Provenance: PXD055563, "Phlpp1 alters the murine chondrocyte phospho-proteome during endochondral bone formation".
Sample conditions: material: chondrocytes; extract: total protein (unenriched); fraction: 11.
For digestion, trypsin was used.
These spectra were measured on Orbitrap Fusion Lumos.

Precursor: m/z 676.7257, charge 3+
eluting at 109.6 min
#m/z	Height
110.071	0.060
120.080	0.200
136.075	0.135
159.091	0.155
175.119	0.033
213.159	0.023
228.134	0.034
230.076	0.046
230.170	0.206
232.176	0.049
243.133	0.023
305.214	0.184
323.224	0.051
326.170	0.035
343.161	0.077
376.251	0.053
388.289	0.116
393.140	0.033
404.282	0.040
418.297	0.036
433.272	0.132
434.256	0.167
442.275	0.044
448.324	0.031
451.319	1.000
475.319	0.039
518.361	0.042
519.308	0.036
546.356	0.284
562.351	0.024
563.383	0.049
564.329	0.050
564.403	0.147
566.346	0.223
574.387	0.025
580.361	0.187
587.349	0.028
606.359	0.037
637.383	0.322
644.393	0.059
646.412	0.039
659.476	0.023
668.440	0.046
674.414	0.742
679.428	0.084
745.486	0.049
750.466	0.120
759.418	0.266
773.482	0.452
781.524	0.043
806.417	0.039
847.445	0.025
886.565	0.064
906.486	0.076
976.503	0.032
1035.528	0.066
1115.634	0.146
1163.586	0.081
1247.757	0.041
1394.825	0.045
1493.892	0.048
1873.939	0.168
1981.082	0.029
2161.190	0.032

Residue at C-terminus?
Lysine (K)

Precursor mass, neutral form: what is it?
2027.155 Da, obtained as 3 × (m/z − 1.00728).

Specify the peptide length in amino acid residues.
Peptide length = 13 residues.

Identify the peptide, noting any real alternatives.
[+304.2071]-AGLQVLNDYLADK[+304.2071] (near certain, 99%)

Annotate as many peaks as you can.
136.075 is imm. Y; 213.159 is int VL; 228.134 is int QV; 230.076 is int ND; 305.214 is tag ion; 343.161 is int LND; 376.251 is b1; 393.140 is int NDY; 433.272 is b2; 451.319 is y1; 518.361 is a3; 546.356 is b3; 566.346 is y2; 637.383 is y3; 674.414 is b4; 745.486 is a5; 750.466 is y4; 773.482 is b5; 886.565 is b6; 1115.634 is b8

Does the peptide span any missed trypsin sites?
Zero.

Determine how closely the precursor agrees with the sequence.
Theoretical m/z 676.7256; mass error +0.2 ppm.

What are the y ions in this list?
y1, y2, y3 and y4.